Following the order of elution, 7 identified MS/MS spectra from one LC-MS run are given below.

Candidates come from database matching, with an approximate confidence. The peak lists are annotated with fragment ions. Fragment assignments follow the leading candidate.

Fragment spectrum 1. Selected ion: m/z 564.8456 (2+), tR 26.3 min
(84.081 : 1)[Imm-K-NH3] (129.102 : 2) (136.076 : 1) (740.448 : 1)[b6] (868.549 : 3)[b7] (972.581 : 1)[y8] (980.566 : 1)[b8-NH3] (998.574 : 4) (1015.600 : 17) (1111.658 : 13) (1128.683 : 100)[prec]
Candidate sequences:
1) RVTQVRKEL (confidence 90%)
Calculated monoisotopic mass: 1127.6775 Da
Error: -0.7 ppm
Matched intensity: 74%
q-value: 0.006
Source protein: Regulation of nuclear pre-mRNA domain-containing protein 1B (RPRD1B, Q9NQG5)
Residues whose order the peaks leave open: V2-R6, E8-L9

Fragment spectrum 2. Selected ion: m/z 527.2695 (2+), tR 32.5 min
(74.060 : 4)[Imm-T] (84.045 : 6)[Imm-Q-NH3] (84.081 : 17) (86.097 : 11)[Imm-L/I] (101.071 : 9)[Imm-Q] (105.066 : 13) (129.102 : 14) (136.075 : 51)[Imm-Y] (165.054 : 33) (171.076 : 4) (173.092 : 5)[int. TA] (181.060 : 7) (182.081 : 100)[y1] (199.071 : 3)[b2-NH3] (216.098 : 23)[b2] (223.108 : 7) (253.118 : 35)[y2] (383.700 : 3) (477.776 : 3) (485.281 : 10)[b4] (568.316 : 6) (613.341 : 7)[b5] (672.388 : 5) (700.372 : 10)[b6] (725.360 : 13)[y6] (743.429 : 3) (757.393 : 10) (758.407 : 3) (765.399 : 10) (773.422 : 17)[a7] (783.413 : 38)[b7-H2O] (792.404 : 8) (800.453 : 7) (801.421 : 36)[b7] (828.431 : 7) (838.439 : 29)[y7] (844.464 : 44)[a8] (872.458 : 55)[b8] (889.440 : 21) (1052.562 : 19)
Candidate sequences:
1) SQIRQSTAY (confidence 99%)
Calculated monoisotopic mass: 1052.5251 Da
Error: -0.6 ppm
Matched intensity: 72%
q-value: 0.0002
Source protein: Arf-GAP with SH3 domain, ANK repeat and PH domain-containing protein 2 (ASAP2, O43150)
Residues whose order the peaks leave open: S1-Q2

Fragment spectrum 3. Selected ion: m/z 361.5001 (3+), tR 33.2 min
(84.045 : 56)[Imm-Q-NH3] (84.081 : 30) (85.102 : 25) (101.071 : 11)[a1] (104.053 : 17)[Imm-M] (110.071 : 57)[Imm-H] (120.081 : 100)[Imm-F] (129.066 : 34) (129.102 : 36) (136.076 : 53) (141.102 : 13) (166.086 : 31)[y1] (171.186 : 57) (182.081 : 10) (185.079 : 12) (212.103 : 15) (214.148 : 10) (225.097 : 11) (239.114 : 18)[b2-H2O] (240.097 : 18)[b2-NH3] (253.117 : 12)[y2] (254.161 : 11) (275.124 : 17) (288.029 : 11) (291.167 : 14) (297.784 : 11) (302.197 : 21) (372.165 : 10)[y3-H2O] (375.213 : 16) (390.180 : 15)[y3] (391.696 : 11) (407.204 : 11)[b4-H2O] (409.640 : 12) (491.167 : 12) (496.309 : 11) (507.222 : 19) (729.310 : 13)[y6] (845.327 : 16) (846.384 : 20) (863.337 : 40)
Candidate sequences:
1) QQPAMHHSF (confidence 99%)
Calculated monoisotopic mass: 1081.4763 Da
Error: +2.0 ppm
Matched intensity: 40%
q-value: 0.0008
Source protein: Centromere protein F (CENPF, P49454)
Residues whose order the peaks leave open: Q1-P3, A4-H6

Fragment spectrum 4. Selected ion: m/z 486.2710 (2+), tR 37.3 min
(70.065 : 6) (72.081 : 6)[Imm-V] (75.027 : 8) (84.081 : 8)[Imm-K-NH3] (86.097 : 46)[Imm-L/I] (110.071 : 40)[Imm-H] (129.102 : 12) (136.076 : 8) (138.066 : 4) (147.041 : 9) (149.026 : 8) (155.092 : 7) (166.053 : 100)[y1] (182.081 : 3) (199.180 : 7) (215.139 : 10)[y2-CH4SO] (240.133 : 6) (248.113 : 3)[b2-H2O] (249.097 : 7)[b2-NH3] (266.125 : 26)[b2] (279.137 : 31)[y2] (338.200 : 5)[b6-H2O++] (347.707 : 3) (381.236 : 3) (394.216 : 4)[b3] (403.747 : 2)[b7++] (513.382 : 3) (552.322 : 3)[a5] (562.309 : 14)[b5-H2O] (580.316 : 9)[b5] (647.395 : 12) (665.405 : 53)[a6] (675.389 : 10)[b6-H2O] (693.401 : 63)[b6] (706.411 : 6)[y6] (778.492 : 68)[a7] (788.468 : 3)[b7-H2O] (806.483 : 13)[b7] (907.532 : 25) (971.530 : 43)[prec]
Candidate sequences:
1) HQKSVLIM(+15.99) (confidence 99%)
Calculated monoisotopic mass: 970.5270 Da
Error: +0.5 ppm
Matched intensity: 82%
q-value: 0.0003
Source protein: Glutamine--fructose-6-phosphate aminotransferase [isomerizing] 1 (GFPT1, Q06210)
Residues whose order the peaks leave open: H1-Q2, S4-V5

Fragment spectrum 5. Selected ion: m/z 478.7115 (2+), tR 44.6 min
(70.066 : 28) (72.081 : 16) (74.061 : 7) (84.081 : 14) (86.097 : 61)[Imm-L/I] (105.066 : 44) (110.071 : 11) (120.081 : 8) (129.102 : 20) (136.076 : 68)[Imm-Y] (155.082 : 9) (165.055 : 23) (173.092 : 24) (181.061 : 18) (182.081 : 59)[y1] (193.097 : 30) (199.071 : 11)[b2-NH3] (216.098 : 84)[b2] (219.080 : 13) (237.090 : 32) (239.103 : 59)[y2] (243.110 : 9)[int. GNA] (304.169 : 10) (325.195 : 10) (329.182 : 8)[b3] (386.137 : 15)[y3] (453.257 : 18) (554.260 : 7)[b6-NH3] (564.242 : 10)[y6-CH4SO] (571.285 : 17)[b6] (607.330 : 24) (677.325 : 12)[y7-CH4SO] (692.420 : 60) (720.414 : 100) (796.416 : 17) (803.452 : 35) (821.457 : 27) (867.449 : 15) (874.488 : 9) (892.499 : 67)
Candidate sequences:
1) SQIGNAM(+15.99)GY (confidence 99%)
Calculated monoisotopic mass: 955.4069 Da
Error: +1.6 ppm
Matched intensity: 38%
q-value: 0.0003
Source protein: WASH complex subunit 4 (WASHC4, Q2M389)
Residues whose order the peaks leave open: S1-Q2, G4-A6
Apparently also in the isolation window: APRQPGLM(+15.99)A [z=2] - 237.090 y2; 453.257 b4; 607.330 b6; 720.414 b7; 867.449 b8

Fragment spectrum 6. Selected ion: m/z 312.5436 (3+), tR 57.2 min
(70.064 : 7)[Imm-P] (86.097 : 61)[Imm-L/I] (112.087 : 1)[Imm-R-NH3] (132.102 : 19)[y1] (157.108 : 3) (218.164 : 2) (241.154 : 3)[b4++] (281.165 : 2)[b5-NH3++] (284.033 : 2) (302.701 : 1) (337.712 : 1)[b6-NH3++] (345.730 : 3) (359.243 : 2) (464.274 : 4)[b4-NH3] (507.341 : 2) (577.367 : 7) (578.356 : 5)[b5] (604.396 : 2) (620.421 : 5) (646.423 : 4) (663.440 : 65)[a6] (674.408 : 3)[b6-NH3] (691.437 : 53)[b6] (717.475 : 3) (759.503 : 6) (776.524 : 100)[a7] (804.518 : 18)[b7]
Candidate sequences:
1) RPARPLLL (confidence 98%)
Calculated monoisotopic mass: 934.6076 Da
Error: +1.4 ppm
Matched intensity: 89%
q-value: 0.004
Source protein: AP-5 complex subunit beta-1 (AP5B1, Q2VPB7)
Residues whose order the peaks leave open: R1-R4

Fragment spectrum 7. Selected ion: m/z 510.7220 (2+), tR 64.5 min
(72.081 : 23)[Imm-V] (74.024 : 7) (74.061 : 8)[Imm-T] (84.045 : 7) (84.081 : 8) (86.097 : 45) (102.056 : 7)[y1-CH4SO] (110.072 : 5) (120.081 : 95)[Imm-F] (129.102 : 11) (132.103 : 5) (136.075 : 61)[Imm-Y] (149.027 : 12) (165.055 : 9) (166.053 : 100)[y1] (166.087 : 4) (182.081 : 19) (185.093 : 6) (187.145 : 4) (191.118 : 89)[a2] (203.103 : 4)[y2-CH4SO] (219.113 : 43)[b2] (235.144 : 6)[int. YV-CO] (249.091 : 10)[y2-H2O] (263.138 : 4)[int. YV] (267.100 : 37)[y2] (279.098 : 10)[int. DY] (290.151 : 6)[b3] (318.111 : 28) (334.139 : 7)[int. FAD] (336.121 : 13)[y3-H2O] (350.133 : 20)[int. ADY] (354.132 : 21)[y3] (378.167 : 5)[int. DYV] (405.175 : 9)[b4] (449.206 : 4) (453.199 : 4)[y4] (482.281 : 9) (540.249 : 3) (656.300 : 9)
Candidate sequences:
1) AFADYVSTM(+15.99) (confidence 99%)
Calculated monoisotopic mass: 1019.4270 Da
Error: +2.4 ppm
Matched intensity: 75%
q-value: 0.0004
Source protein: Leucine-rich repeat-containing protein 41 (LRRC41, Q15345)
Residues whose order the peaks leave open: A1-F2

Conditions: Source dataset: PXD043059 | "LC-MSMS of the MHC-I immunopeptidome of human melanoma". The material is from Homo sapiens. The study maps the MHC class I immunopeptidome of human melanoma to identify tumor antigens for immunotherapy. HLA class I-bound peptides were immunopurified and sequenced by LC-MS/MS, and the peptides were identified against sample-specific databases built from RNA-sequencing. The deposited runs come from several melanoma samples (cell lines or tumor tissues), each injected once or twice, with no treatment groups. Measurement was carried out with no protease digestion. Spectrometer: orbitrap.